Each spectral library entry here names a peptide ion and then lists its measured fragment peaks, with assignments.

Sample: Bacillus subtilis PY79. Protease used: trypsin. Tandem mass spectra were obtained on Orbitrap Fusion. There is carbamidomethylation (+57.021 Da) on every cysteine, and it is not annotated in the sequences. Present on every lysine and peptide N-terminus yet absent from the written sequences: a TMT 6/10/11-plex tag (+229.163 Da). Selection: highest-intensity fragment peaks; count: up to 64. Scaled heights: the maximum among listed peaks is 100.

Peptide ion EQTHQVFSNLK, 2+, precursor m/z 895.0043
110.071;3.0% [Imm-H]
120.081;1.0% [Imm-F]
158.136;1.5%
176.160;3.8%
188.160;4.1%
230.171;28.4% [tag ion]
239.114;1.7% [int. TH]
248.182;1.8%
259.267;100.0%
266.125;2.6% [int. HQ]
317.259;1.9%
331.218;5.3% [a1]
359.214;12.6% [b1]
367.173;2.6% [int. QTH]
376.242;1.1%
376.277;14.5% [y1]
459.277;3.6% [a2]
466.239;1.0% [int. THQV]
477.258;1.5%
487.233;1.0%
487.272;15.6% [b2]
489.361;6.9% [y2]
544.295;3.1%
560.326;5.8% [a3]
570.310;3.2% [b3-H2O]
586.378;1.1% [y3-NH3]
588.320;12.4% [b3]
603.404;5.2% [y3]
653.357;1.0%
679.374;1.3%
681.358;1.1%
690.436;8.9% [y4]
696.315;1.6%
697.385;8.2% [a4]
707.369;1.1% [b10++]
725.380;12.2% [b4]
742.406;8.6%
809.414;1.7%
825.444;5.1% [a5]
836.423;1.1%
837.505;11.2% [y5]
853.438;24.5% [b5]
886.505;1.3%
886.992;2.4%
908.495;1.4%
924.512;2.1% [a6]
936.573;7.7% [y6]
952.507;6.6% [b6]
1047.611;2.0% [y7-NH3]
1064.632;4.9% [y7]
1072.584;1.3%
1099.574;2.9% [b7]
1169.604;1.4%
1187.615;1.1%
1201.687;2.8% [y8]
1256.621;1.4%
1283.645;1.1%
1301.652;2.5%
1303.744;1.1%
1414.753;1.6%
1596.830;1.0%
1614.854;1.9%
1631.873;7.9%
Probability: 0.99

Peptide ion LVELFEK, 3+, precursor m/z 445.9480
102.055;4.8% [Imm-E]
110.071;1.6%
120.081;60.4% [Imm-F]
136.076;1.3%
149.045;1.2%
175.119;1.3%
176.160;3.4%
188.160;2.0%
230.170;27.0% [tag ion]
233.129;1.6%
233.165;1.5%
248.181;3.6%
249.124;3.7%
259.263;51.6%
315.260;9.1% [a1]
342.019;1.5%
343.255;27.6% [b1]
345.198;3.4%
359.029;1.3%
359.213;1.7%
360.029;4.6%
375.273;1.2%
376.276;43.9% [y1]
414.328;5.6% [a2]
418.251;2.9%
433.298;3.0%
442.324;33.8% [b2]
487.309;16.0% [y2-H2O]
505.319;48.7% [y2]
515.303;1.2%
527.377;1.2%
534.346;3.9%
543.372;17.3% [a3]
546.382;1.4%
570.366;1.6%
571.367;100.0% [b3]
638.445;3.4%
652.388;17.4% [y3]
656.456;7.9% [a4]
665.426;1.8%
666.442;1.2% [b4-H2O]
684.451;23.1% [b4]
697.410;3.1%
721.415;1.7%
794.462;1.7%
803.340;1.1%
831.519;1.1% [b5]
Probability: 0.98

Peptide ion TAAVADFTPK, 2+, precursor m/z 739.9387
110.071;2.2%
120.081;2.0% [Imm-F]
136.076;2.5%
175.119;4.3%
176.160;6.2%
178.232;1.5%
188.160;4.5%
230.170;30.1% [tag ion]
248.181;8.0%
259.266;100.0%
273.176;1.5%
287.192;2.1%
303.223;4.0% [a1]
315.203;2.7%
316.219;2.4%
331.218;8.1% [b1]
344.214;7.0%
374.261;2.8% [a2]
376.276;8.8% [y1]
402.256;11.5% [b2]
429.303;2.9%
445.298;4.5% [a3]
457.298;4.8%
473.293;20.2% [b3]
473.330;35.1% [y2]
489.360;1.8%
530.351;1.4%
544.367;2.7% [a4]
556.367;3.6% [y3-H2O]
572.362;13.1% [b4]
574.378;4.2% [y3]
631.392;3.2%
643.400;5.1% [b5]
685.410;4.2%
707.948;2.9%
708.401;1.8%
721.447;7.2% [y4]
754.431;1.7%
758.426;24.2% [b6]
772.442;4.6%
794.417;4.7%
836.473;2.9% [y5]
877.500;2.5% [a7]
905.494;7.9% [b7]
907.511;6.8% [y6]
923.461;3.2%
935.506;1.8%
962.523;2.2%
978.550;1.6% [a8]
988.536;1.5% [b8-H2O]
1006.548;6.9% [b8]
1022.529;5.6%
1077.614;1.8% [y8]
1120.586;1.7%
1135.615;2.4%
1145.597;1.6%
1148.654;1.9% [y9]
1249.669;3.3%
1256.762;2.0%
1276.705;1.3%
1303.688;2.3%
1320.702;23.0%
1434.835;1.4%
1478.843;24.2%
Probability: 0.90

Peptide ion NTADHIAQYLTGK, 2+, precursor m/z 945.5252
110.071;5.1% [Imm-H]
176.160;3.9%
188.160;4.3%
223.156;1.8% [int. HI-CO]
230.171;27.9% [tag ion]
248.181;4.1%
251.151;2.0% [int. HI]
253.094;2.3% [int. DH]
259.268;100.0%
316.219;2.7% [a1]
317.203;1.4%
317.259;1.7%
324.131;1.4% [int. ADH]
344.214;9.7% [b1]
363.167;1.7% [int. AQY]
370.699;1.6%
376.277;7.2% [y1]
388.240;2.2%
417.267;4.8% [a2]
425.180;1.7% [int. TADH]
433.298;10.3% [y2]
441.238;1.4% [b6++]
445.262;7.8% [b2]
488.305;2.5% [a3]
516.299;5.1% [b3]
533.326;3.0%
534.346;13.1% [y3]
540.786;1.8% [b8++]
559.341;2.5%
587.301;1.3%
610.255;1.5%
613.313;1.8% [b4-H2O]
614.300;2.0% [b4-NH3]
630.367;3.2% [y9++]
631.326;52.9% [b4]
647.430;8.8% [y4]
723.350;1.8%
740.390;11.4% [a5]
744.454;2.4%
750.374;1.8% [b5-H2O]
751.359;1.6% [b5-NH3]
768.385;39.4% [b5]
810.494;9.6% [y5]
813.474;1.6%
831.484;1.7%
853.475;4.3% [a6]
881.470;10.3% [b6]
921.529;3.1% [y6-NH3]
938.552;3.8% [y6]
952.505;10.9% [b7]
969.532;1.7%
1003.646;2.0%
1009.589;17.3% [y7]
1052.569;2.5% [a8]
1080.564;6.7% [b8]
1122.672;4.6% [y8]
1215.626;2.3% [a9]
1243.628;3.3% [b9]
1259.731;6.9% [y9]
1356.718;1.5% [b10]
1374.757;1.4% [y10]
1731.933;1.3%
1732.922;2.6%
1872.027;2.2%
Probability: 0.99

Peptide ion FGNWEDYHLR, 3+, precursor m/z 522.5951
102.055;3.2% [Imm-E]
110.072;6.4% [Imm-H]
136.076;5.0% [Imm-Y]
159.092;21.8% [Imm-W]
170.061;1.6%
175.119;8.0% [y1]
176.160;1.7%
230.171;15.4% [tag ion]
248.182;2.3%
251.151;1.7%
259.268;43.1%
288.204;6.4% [y2]
301.130;3.4%
301.245;2.4%
329.240;4.1%
376.277;4.8%
377.240;4.1% [b1]
408.237;3.0% [y3-NH3]
416.158;3.9% [int. DYH]
425.263;14.5% [y3]
428.308;2.6%
434.261;8.7% [b2]
473.330;4.9%
503.283;2.6%
515.341;3.2%
520.310;10.2% [a3]
532.378;2.0%
548.305;31.2% [b3]
588.327;19.5% [y4]
665.357;4.6%
671.352;3.0%
686.329;1.8% [y5-NH3]
689.351;10.4%
697.482;3.1%
703.354;17.1% [y5]
706.386;12.3% [a4]
717.345;4.4%
734.381;7.7% [b4]
743.452;12.1%
805.476;2.9%
814.386;5.5% [y6-H2O]
818.407;2.1%
823.489;23.6%
832.396;9.1% [y6]
863.427;1.6% [b5]
952.531;3.7%
978.454;6.7% [b6]
1001.452;2.1% [y7-NH3]
1050.544;1.9%
1065.615;4.8%
1079.567;2.2%
1138.630;3.6%
1178.636;2.1%
1208.673;9.4%
1232.652;2.5%
1237.701;8.5%
1249.678;11.6%
1251.673;10.8%
1336.769;5.9%
1390.786;4.8%
1407.802;50.8%
1436.805;2.3%
1547.919;3.2%
1565.933;100.0%
Probability: 0.99

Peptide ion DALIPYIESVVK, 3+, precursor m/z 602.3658
102.055;2.0% [Imm-E]
110.071;6.3%
120.081;7.2%
136.076;5.8% [Imm-Y]
159.113;2.0%
175.119;5.4%
176.160;2.5%
179.082;4.0%
197.129;1.7%
201.124;1.9%
207.077;3.1%
215.139;1.9% [int. IE-CO]
230.171;21.3% [tag ion]
233.129;12.3% [int. PY-CO]
243.134;2.8% [int. IE]
248.181;5.3%
259.267;52.2%
261.124;12.1% [int. PY]
312.156;3.3%
345.198;2.8% [b1]
374.208;4.1% [int. IPY]
376.277;54.1% [y1]
388.240;2.0% [a2]
416.235;11.4% [b2]
445.243;1.7%
458.237;5.7%
473.330;5.7%
475.345;53.3% [y2]
489.361;2.3%
501.325;7.2% [a3]
503.253;3.0% [int. PYIE]
505.320;3.9%
529.320;50.5% [b3]
574.347;2.5%
574.413;9.2% [y3]
584.362;7.3%
614.409;6.7% [a4]
641.401;1.8%
642.404;100.0% [b4]
652.318;3.0%
661.446;19.2% [y4]
675.422;1.8%
677.367;6.2%
718.330;3.5%
739.457;10.0% [b5]
750.902;3.6%
772.477;4.8% [y5-H2O]
790.489;15.6% [y5]
800.436;1.8%
805.468;1.9%
829.424;1.9%
830.428;3.7%
867.514;2.3%
874.525;6.7% [a6]
902.520;36.1% [b6]
914.477;3.5%
977.499;2.6%
1013.543;5.0%
1139.630;2.3%
1179.615;2.0%
1183.649;2.2%
1211.644;1.7%
1213.666;3.1% [b9-H2O]
1783.026;1.7%
Probability: 0.99